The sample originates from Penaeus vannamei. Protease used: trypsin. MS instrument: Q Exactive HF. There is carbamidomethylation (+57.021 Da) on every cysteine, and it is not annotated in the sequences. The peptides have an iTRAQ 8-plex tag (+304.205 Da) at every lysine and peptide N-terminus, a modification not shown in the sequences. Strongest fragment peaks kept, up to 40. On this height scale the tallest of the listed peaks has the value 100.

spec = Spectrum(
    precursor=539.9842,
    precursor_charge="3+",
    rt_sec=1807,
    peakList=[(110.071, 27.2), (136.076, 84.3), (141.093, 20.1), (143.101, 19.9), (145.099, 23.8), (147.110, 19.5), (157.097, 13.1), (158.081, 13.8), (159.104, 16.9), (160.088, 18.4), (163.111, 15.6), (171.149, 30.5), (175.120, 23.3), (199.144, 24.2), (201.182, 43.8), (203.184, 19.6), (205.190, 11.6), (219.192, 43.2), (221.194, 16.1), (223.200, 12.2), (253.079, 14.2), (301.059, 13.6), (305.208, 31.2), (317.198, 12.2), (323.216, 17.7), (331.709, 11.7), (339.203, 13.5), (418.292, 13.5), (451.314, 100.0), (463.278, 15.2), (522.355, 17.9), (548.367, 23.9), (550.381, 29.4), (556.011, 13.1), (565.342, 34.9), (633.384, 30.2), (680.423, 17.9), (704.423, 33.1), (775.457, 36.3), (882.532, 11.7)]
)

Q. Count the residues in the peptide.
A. The peptide has 11 residues.

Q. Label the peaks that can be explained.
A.
y1 451.31
y2 522.36
y4 680.42
b2 463.28
b4 633.38
b5 704.42
b6 775.46
y4-H2O^2 331.71
a3 548.37
immonium Y 136.08

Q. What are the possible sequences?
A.
  SALGAAYGTAK: 0.99

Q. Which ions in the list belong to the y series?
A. y1, y2 and y4.

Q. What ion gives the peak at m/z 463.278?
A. The peak at m/z 463.278 is b2: the first 2 residues (SA), charge 1+.

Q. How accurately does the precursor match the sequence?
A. theoretical_mz=539.9855; error=-2.4 ppm.

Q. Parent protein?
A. V-type proton ATPase proteolipid subunit (C7M84_017202, A0A3R7P9W4), residues 25 to 35; it is shared, with other genes numbering 1.